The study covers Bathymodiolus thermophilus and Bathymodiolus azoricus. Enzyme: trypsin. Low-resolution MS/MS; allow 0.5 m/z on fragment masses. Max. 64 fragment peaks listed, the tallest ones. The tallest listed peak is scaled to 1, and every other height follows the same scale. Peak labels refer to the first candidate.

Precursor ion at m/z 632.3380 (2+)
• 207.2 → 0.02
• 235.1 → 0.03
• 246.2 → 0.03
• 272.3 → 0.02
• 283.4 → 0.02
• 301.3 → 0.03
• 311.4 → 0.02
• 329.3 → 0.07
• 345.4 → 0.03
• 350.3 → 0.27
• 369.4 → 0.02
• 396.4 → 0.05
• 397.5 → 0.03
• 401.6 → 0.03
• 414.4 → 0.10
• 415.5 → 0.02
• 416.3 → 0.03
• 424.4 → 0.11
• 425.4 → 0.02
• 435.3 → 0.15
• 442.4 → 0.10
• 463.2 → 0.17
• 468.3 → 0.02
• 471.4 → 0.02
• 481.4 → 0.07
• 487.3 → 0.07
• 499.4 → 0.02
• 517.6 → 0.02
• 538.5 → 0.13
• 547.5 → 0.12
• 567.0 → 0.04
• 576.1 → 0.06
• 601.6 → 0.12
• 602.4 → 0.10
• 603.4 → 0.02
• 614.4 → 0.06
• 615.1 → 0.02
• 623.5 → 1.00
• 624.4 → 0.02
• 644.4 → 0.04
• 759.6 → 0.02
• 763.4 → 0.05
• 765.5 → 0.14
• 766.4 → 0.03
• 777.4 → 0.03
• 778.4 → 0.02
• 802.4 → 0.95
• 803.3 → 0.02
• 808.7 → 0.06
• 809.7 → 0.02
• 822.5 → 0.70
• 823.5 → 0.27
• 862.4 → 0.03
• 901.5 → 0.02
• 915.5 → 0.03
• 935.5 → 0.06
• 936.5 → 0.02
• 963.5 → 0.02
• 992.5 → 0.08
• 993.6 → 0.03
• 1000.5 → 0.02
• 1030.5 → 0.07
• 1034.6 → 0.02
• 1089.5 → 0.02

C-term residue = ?
R, that is, arginine.

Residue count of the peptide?
Length: 13 residues.

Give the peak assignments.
{"246.2": "y2", "416.3": "y4", "487.3": "y5", "602.4": "y6", "765.5": "y7", "822.5": "y8", "935.5": "y9", "468.3": "y9²⁺", "992.5": "y10", "547.5": "y11²⁺", "272.3": "b3", "329.3": "b4", "442.4": "b5", "777.4": "b8", "538.5": "y11-H2O²⁺", "311.4": "b4-H2O", "424.4": "b5-H2O", "481.4": "b6-H2O", "644.4": "b7-H2O", "901.5": "b10-H2O", "301.3": "a4", "414.4": "a5", "471.4": "a6", "623.5": "precursor-H2O²⁺", "425.4": "b5-H2O 13C", "603.4": "y6 13C", "766.4": "y7 13C", "823.5": "y8 13C", "936.5": "y9 13C", "993.6": "y10 13C"}

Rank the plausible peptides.
IGTGIGYDAAVAR (high, 99%)

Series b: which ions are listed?
b3, b4, b5 and b8.